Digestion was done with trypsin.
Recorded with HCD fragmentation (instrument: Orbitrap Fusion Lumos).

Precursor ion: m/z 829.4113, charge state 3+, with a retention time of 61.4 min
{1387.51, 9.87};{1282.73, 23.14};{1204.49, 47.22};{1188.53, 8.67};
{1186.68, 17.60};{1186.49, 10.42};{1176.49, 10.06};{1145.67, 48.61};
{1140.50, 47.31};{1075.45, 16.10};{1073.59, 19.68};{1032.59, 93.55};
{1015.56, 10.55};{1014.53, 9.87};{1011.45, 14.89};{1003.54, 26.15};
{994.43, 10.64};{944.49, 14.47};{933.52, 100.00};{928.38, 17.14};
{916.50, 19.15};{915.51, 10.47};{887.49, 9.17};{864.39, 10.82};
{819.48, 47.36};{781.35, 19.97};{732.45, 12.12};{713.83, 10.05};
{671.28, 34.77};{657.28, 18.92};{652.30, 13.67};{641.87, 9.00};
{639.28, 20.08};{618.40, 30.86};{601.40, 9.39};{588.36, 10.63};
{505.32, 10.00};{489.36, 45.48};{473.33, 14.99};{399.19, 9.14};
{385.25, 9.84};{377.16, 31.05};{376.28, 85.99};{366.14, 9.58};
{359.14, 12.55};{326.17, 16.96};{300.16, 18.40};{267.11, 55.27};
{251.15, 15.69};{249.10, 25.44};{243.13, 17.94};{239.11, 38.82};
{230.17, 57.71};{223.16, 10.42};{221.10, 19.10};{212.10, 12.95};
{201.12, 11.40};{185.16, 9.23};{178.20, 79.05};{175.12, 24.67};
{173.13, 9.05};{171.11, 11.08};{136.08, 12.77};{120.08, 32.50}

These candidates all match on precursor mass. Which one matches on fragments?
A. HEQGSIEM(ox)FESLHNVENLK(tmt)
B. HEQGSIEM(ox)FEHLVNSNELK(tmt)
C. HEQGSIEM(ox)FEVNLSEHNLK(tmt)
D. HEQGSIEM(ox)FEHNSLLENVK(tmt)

Answer B: HEQGSIEM(ox)FEHLVNSNELK(tmt). Ion types: b and y; matched: 11 for A, 17 for B, 10 for C and 11 for D.

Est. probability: 99%
Peaks accounted for: 120.08 [immonium F]; 173.13 [int SI-CO]; 201.12 [int SI]; 223.16 [int HL-CO]; 230.17 [intact tag]; 239.11 [a2]; 243.13 [int IE]; 249.10 [b2-H2O]; 251.15 [int HL]; 267.11 [b2]; 376.28 [y1]; 377.16 [b3-H2O]; 489.36 [y2]; 618.40 [y3]; 641.87 [y9^2]; 652.30 [b6]; 671.28 [b11^2]; 732.45 [y4]; 781.35 [b7]; 819.48 [y5]; 864.39 [b8-CH4SO]; 915.51 [y6-H2O]; 916.50 [y6-NH3]; 928.38 [b8]; 933.52 [y6]; 1011.45 [b9-CH4SO]; 1015.56 [y7-NH3]; 1032.59 [y7]; 1075.45 [b9]; 1140.50 [b10-CH4SO]; 1145.67 [y8]; 1176.49 [a10]; 1186.49 [b10-H2O]; 1204.49 [b10]; 1282.73 [y9]